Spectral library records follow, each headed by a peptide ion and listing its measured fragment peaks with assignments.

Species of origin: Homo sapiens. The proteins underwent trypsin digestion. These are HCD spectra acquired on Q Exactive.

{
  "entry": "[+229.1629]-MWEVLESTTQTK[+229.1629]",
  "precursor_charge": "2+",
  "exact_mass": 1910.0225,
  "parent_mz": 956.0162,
  "peaks": [[230.170, 100, "intact tag"], [676.333, 61, "b3"], [361.211, 51, "b1"], [775.402, 40, "b4"], [376.276, 29, "y1"], [333.216, 26, "a1"], [477.324, 23, "y2"], [547.290, 23, "b2"], [894.510, 22, "y6"], [888.486, 21, "b5"], [1017.528, 19, "b6"], [1023.553, 18, "y7"], [1136.637, 17, "y8"], [706.431, 14, "y4"], [648.338, 14, "a3"], [1753.907, 14], [343.254, 12], [605.382, 11, "y3"], [807.478, 10, "y5"], [1235.704, 10, "y9"], [747.408, 9, "a4"], [456.339, 8], [519.296, 8, "a2"], [1755.972, 8], [1550.827, 8, "y11"], [188.160, 7], [315.259, 6], [1364.746, 6, "y10"], [176.160, 6], [316.130, 6, "internal-WE"], [1752.908, 6], [947.512, 6, "precursor-NH3++"], [173.150, 5], [1104.563, 5, "b7"], [248.180, 5], [1736.892, 4], [1455.796, 4], [588.355, 4, "y3-NH3"], [1757.884, 4], [175.119, 4], [683.471, 4], [1342.705, 4], [186.153, 4], [1058.557, 4], [1187.596, 3, "b8-H2O"], [569.424, 3], [1568.873, 3], [373.220, 3], [860.493, 3, "a5"], [754.503, 3], [159.092, 3, "Imm-W"], [1006.539, 3, "y7-H2O isotope"], [1086.551, 3, "b7-H2O"], [175.157, 3], [853.572, 3], [356.193, 3], [989.530, 3, "a6"], [1434.708, 3, "b10"], [1682.862, 3], [1288.642, 3, "b9-H2O"], [229.167, 3], [1005.537, 3, "y7-H2O"], [876.497, 3, "y6-H2O"], [934.504, 3]]
}
Confidence in the match: 0.99

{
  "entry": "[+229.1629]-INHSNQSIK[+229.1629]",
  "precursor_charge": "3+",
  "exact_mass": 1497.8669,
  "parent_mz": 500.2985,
  "peaks": [[230.170, 100, "intact tag"], [376.275, 75, "y1"], [457.297, 69, "b2"], [844.444, 65], [248.180, 58], [576.391, 32, "y3"], [283.684, 30], [489.359, 27, "y2"], [297.681, 23, "b3++"], [332.192, 21, "b4-H2O++"], [175.119, 17], [264.670, 17], [255.145, 15], [343.255, 15, "b1"], [398.218, 14, "b5++"], [341.197, 14, "b4++"], [594.354, 14, "b3"], [463.307, 12], [566.361, 11, "a3"], [556.329, 11], [700.401, 11], [183.112, 10], [728.394, 9], [704.452, 9, "y4"], [827.419, 9], [269.662, 9], [327.199, 9], [389.706, 8, "b5-NH3++"], [214.146, 8], [843.451, 8], [512.302, 8], [429.303, 8, "a2"], [133.043, 8], [278.668, 8], [318.194, 8], [331.217, 7], [332.684, 7, "b4-NH3++"], [315.259, 7, "a1"], [402.255, 7], [120.081, 6], [331.254, 6], [287.192, 6], [454.778, 6], [136.076, 6], [277.118, 4], [389.212, 4, "b5-H2O++"], [687.425, 4, "y4-NH3"], [442.228, 4], [625.352, 4], [401.270, 4], [309.681, 4], [643.362, 4], [818.488, 4, "y5"], [574.339, 4], [211.108, 4], [427.285, 4], [386.259, 4], [272.171, 4], [202.082, 4, "internal-SN"], [406.731, 3], [289.167, 3, "b3-NH3++"], [248.656, 3], [720.423, 3], [538.320, 3]]
}
Confidence in the match: 0.99

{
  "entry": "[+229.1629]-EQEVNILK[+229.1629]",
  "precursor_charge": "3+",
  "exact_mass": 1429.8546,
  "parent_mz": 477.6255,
  "peaks": [[616.314, 100, "b3"], [376.275, 85, "y1"], [489.359, 85, "y2"], [829.425, 42, "b5"], [230.170, 40, "intact tag"], [487.271, 39, "b2"], [415.280, 34], [359.213, 26, "b1"], [588.319, 26, "a3"], [715.382, 25, "b4"], [499.344, 23], [513.341, 22], [248.181, 14], [602.444, 13, "y3"], [200.140, 11], [716.486, 10, "y4"], [687.387, 8, "a4"], [401.283, 8], [183.113, 7], [187.071, 7], [331.217, 7, "a1"], [801.429, 6, "a5"], [136.076, 6], [459.276, 5, "a2"], [555.886, 5], [186.087, 5], [569.884, 5], [335.192, 5], [376.241, 4], [326.678, 4], [463.806, 4], [227.066, 4], [214.119, 4, "internal-VN"], [488.356, 4], [599.287, 3, "b3-NH3"], [175.119, 3], [615.312, 3], [604.894, 3], [658.433, 3], [604.394, 3], [375.272, 3], [155.118, 3], [120.081, 3], [274.103, 3], [216.098, 3], [472.297, 3], [601.330, 3], [784.404, 3], [386.259, 3], [317.673, 2], [612.427, 2], [699.459, 2, "y4-NH3"], [169.133, 2], [545.351, 2], [489.329, 2], [572.395, 2], [331.253, 2], [282.180, 2], [471.757, 2], [595.265, 2], [470.245, 1, "b2-NH3"], [727.457, 1], [449.809, 1], [559.330, 1]]
}
Confidence in the match: 0.99

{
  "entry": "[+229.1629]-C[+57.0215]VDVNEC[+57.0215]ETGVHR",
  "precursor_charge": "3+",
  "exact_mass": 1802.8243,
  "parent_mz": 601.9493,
  "peaks": [[604.297, 100, "b3"], [569.316, 31, "y5"], [703.366, 25, "b4"], [390.201, 22, "b1"], [175.119, 22, "y1"], [698.358, 20, "y6"], [230.170, 20, "intact tag"], [468.268, 20, "y4"], [817.409, 19, "b5"], [489.270, 17, "b2"], [858.389, 16, "y7"], [231.141, 10], [312.178, 9, "y2"], [248.181, 9], [946.452, 9, "b6"], [295.152, 8, "y2-NH3"], [987.433, 8, "y8"], [252.145, 6], [461.274, 6, "a2"], [680.348, 6, "y6-H2O"], [450.950, 6], [362.206, 6, "a1"], [133.043, 5, "Imm-C(cam)"], [226.082, 5, "internal-NE-H2O"], [158.093, 3, "y1-NH3"], [969.416, 3, "y8-H2O"], [675.367, 2, "a4"], [574.382, 2], [376.275, 2], [244.093, 2, "internal-NE"], [497.294, 2], [199.072, 2], [1101.468, 2, "y9"], [473.729, 2], [553.369, 2], [918.450, 2, "a6"], [1550.963, 2], [824.494, 2], [302.651, 2], [1422.846, 2], [551.308, 2, "y5-H2O"], [527.308, 2], [215.103, 2, "internal-VD"], [487.269, 2], [411.246, 2, "y3"], [998.805, 2], [1088.887, 2], [451.242, 2, "y4-NH3"], [181.061, 2], [847.362, 1], [266.160, 1], [929.415, 1], [879.774, 1], [443.255, 1], [278.124, 1], [552.283, 1], [841.361, 1, "y7-NH3"], [412.178, 1], [862.771, 1], [245.138, 1], [633.183, 1], [290.080, 1, "internal-EC[+57.0215]"], [458.419, 1], [846.359, 1]]
}
Confidence in the match: 0.99